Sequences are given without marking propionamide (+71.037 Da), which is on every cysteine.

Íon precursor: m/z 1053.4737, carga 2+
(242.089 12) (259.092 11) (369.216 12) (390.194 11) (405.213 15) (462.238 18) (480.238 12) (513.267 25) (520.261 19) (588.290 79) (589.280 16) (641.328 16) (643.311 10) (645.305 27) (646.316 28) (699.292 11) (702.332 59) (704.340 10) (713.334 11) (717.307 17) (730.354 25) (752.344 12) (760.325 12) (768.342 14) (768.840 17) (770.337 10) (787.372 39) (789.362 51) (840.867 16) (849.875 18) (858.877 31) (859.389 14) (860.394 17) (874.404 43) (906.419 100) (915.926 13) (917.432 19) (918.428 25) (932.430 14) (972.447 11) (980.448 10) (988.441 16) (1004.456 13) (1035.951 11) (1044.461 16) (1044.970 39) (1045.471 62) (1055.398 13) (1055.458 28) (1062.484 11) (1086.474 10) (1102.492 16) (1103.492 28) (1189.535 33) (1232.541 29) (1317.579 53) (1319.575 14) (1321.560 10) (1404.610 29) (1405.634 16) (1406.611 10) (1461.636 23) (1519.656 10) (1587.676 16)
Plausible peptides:
#1 LYQGGPGGGSGGGGSGASGGPTIEE, probability 99%
Modified residues: none | Precursor mass error: +1.5 ppm | Cleavages seen: 16 of 24 | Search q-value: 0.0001 | Protein's organism: Homo sapiens | Cleavage: one end was not made by the enzyme | Order not fixed by the main ion series: L1-Q3, P6-G8, P21-T22, I23-E25
Marked peaks: 390.194 (y3) | 588.290 (y5) | 645.305 (y6) | 702.332 (y7) | 789.362 (y8) | 860.394 (y9) | 917.432 (y10) | 1004.456 (y11) | 1232.541 (y15) | 1319.575 (y16) | 1587.676 (y20) | 405.213 (b3) | 462.238 (b4) | 730.354 (b8) | 787.372 (b9) | 874.404 (b10) | 988.441 (b12) | 1045.471 (b13) | 1102.492 (b14) | 1189.535 (b15) | 1317.579 (b17) | 1404.610 (b18) | 1461.636 (b19) | 259.092 (y2-H2O) | 713.334 (b8-NH3) | 770.337 (b9-NH3) | 1044.461 (precursor-H2O^2) | 1044.970 (precursor-NH3^2) | 369.216 (int GPTI)

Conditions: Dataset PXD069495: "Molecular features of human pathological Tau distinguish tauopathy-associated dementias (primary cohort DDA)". This sample is of Homo sapiens origin. Protease: trypsin. Instrument used: timsTOF Pro.